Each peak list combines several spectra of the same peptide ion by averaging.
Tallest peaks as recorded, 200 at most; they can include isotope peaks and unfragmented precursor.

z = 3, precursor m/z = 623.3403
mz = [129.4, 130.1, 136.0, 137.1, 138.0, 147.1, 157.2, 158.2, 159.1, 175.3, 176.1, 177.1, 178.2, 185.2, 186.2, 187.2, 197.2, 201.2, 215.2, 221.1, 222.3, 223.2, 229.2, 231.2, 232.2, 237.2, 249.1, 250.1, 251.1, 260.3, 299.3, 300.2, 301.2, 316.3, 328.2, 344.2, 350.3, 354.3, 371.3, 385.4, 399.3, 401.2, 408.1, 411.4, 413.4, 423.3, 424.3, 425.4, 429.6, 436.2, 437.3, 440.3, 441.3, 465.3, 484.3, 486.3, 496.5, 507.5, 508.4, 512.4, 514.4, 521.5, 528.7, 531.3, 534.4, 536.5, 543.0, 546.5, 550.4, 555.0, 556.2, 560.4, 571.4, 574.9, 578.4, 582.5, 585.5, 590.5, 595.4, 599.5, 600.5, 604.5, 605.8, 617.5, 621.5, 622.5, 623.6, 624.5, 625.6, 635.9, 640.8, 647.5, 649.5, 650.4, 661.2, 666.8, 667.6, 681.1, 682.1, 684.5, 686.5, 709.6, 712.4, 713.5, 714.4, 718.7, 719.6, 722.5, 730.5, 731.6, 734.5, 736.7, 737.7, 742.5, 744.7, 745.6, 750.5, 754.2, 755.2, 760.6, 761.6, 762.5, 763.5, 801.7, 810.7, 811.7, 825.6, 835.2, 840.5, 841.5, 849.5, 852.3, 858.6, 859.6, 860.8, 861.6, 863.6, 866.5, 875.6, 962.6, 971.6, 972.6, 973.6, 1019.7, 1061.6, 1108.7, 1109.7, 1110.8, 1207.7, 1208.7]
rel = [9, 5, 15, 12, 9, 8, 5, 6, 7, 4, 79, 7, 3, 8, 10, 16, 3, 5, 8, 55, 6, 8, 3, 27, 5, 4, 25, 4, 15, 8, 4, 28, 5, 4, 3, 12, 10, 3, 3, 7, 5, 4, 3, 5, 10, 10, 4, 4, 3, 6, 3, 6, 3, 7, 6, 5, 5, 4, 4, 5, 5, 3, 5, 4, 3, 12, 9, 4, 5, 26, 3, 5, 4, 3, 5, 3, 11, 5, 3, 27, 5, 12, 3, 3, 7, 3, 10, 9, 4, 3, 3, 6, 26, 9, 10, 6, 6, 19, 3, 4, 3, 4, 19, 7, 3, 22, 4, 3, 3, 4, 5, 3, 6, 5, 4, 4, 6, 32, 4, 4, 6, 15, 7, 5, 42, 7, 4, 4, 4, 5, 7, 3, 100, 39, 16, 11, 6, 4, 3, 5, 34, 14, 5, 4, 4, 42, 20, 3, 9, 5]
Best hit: FTLADLVHLPNSHYIK
Probability correct: 99%
Lower-ranked matches: none
Chemical formula: C88H134N22O23
Calculated mass: 1866.9992 Da
Matched peaks:
Y immonium 136.0
y1 147.1
a2 221.1
b2-H2O 231.2
b2 249.1
y2 260.3
b3-H2O 344.2
y3 423.3
y3+i 424.3
y4 560.4
y10²⁺ 604.5
y5 647.5
y11²⁺ or b6 661.2
y12²⁺ 718.7
y13²⁺ 754.2
b7 760.6
y14²⁺ 810.7
y7 858.6
y7+i 859.6
y8 971.6
y8+i 972.6
y9 1108.7
y9+i 1109.7
y10 1207.7
y10+i 1208.7

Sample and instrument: The sample material stems from Zea mays. Fragmentation technique: HCD. Fragment masses are of low resolution, good to about 0.5 m/z.